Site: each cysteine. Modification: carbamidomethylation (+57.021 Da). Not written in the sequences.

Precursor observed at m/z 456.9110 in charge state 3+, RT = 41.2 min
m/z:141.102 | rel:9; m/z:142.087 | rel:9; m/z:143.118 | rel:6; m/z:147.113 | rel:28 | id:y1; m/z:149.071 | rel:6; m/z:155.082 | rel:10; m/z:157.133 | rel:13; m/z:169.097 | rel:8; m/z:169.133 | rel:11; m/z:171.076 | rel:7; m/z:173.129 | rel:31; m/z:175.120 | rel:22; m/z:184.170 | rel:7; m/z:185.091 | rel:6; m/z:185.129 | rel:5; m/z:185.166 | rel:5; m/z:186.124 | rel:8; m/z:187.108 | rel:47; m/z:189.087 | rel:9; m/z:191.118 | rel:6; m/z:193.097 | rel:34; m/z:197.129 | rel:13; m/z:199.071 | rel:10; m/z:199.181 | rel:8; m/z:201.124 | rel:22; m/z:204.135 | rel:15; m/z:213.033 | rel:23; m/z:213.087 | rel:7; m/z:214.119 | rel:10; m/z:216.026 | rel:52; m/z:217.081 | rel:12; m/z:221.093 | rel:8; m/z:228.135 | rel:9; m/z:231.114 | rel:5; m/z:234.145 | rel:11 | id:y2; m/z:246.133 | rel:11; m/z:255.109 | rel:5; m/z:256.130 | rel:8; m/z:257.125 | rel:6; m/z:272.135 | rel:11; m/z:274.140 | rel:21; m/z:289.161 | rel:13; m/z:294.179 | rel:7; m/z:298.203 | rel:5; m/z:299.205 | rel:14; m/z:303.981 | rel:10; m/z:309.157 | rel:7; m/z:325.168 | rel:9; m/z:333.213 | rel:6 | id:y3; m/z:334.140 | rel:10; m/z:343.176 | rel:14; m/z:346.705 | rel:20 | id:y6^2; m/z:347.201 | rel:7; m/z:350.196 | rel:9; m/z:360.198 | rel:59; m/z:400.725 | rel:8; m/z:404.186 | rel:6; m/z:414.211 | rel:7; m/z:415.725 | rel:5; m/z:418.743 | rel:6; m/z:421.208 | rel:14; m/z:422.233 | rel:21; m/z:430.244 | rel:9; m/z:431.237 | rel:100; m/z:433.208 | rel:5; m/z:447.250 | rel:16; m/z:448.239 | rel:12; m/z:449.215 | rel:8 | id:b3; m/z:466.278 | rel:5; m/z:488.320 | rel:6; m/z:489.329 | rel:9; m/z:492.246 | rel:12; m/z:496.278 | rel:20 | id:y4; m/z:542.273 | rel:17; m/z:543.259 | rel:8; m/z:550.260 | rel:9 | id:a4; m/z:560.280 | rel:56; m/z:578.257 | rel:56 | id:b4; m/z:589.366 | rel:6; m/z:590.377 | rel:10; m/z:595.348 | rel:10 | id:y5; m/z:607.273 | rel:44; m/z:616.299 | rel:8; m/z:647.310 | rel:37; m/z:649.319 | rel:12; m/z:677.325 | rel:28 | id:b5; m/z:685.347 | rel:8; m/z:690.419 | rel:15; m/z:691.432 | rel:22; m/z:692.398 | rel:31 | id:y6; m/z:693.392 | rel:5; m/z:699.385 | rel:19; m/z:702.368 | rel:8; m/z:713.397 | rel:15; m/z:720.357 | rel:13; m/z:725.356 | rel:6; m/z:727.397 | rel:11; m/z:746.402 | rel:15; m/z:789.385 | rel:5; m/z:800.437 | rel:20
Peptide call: YREEVPVYVSK
Chance of being right: 0.90
Also possible: -
Modifications: none
Molecular formula: C63H97N15O19
Monoisotopic mass: 1367.7085 Da
Precursor error: +1.9 ppm
Bonds covered: 8 of 10
Source protein: Centromere/kinetochore protein zw10 homolog (ZW10, A0AAF6DLP6)
Neutral mass: 1367.711 Da

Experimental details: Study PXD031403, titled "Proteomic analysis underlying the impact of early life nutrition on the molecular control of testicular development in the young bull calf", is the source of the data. Sampled organism(s): Bos taurus. Sample conditions: material: testes parenchyma. Cleaved with trypsin. The fragmentation method was HCD, and the measurements were made on Q Exactive.